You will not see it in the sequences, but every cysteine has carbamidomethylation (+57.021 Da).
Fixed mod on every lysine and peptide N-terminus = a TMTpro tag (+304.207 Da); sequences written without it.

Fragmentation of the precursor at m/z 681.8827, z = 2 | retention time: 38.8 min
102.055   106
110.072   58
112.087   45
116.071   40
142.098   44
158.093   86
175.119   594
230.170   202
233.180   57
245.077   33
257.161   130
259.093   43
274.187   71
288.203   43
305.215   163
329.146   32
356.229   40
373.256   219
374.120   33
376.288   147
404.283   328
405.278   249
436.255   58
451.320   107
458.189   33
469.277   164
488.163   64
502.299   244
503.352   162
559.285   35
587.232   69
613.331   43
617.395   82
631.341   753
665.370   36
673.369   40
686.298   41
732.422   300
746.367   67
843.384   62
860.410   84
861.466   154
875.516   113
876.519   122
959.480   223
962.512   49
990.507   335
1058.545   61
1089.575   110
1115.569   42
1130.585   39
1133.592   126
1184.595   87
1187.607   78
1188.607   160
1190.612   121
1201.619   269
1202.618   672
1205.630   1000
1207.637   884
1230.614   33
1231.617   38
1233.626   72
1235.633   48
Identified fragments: 175.119 is y1+ +R; 274.187 is y2+ +V; 373.256 is y3+ +V; 502.299 is y4+ +E; 631.341 is y5+ +E; 746.367 is y6+ +D; 860.410 is y7+ +N; 959.480 is y8+ +V; 404.283 is b1+ +V; 503.352 is b2+ +V; 617.395 is b3+ +N; 732.422 is b4+ +D; 861.466 is b5+ +E; 990.507 is b6+ +E; 1089.575 is b7+ +V; 158.093 is y1-NH3+; 257.161 is y2-NH3+; 356.229 is y3-NH3+; 613.331 is y5-H2O+; 843.384 is y7-NH3+; 376.288 is a1+; 962.512 is a6+; 673.369 is p-NH3++; 245.077 is int. DE; 259.093 is int. EE; 329.146 is int. VND; 374.120 is int. DEE; 458.189 is int. VNDE; 488.163 is int. NDEE; 102.055 is immonium E; 112.087 is immonium R-NH3; 305.215 is whole tag
Putative peptide: VVNDEEVVR
Chance of being right: 0.99
Not ruled out: none in contention
PTMs: only the fixed ones | Molecular formula: C52[13C]7H100N14[15N]2O20 | Precursor error: +2.4 ppm | Matched intensity: 49% | Cleavages seen: 8 of 8 | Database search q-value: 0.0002 | Source protein: Small subunit processome component 20 homolog (UTP20, O75691) | Species: Homo sapiens | Residues the ladder does not order: none

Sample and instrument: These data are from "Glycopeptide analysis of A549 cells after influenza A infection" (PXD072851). For digestion, trypsin was used. Which fragmentation method? HCD.